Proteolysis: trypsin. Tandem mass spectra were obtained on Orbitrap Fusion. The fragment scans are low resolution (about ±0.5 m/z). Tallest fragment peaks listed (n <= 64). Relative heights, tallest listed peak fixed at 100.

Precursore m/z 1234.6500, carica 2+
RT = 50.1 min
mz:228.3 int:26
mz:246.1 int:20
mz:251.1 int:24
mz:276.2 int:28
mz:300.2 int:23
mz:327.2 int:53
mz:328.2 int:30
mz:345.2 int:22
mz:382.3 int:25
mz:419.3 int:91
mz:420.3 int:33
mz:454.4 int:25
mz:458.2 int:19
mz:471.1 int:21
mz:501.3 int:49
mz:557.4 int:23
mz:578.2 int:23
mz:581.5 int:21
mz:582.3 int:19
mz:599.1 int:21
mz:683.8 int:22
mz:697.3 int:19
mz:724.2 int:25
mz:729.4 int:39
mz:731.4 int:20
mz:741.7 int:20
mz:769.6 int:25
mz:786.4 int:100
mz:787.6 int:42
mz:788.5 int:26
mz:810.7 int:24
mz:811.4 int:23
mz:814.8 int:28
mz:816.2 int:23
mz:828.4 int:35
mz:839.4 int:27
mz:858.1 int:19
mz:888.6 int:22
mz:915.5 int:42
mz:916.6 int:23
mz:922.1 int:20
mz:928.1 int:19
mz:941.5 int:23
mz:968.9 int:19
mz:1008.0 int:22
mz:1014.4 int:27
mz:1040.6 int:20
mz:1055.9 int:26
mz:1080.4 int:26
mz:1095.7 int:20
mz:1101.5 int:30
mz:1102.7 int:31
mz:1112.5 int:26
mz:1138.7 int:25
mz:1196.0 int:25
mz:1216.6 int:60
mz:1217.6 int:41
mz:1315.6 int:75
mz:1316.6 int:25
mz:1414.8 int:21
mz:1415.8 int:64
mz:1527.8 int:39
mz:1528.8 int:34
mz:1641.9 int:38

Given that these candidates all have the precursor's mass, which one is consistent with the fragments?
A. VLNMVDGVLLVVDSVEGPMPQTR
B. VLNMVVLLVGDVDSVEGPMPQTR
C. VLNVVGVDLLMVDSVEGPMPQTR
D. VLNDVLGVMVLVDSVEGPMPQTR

Candidate A: VLNMVDGVLLVVDSVEGPMPQTR.

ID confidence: near certain, 99%
Peak assignments: 276.2: y2, 327.2: b3, 458.2: b4, 501.3: y4, 557.4: b5, 729.4: y6 or b7, 786.4: y7, 787.6: y7 iso1, 811.4: b8-NH3, 828.4: b8, 915.5: y8, 916.6: y8 iso1, 941.5: b9, 1014.4: y9, 1101.5: y10, 1216.6: y11, 1217.6: y11 iso1, 1315.6: y12, 1316.6: y12 iso1, 1414.8: y13, 1527.8: y14, 1528.8: y14 iso1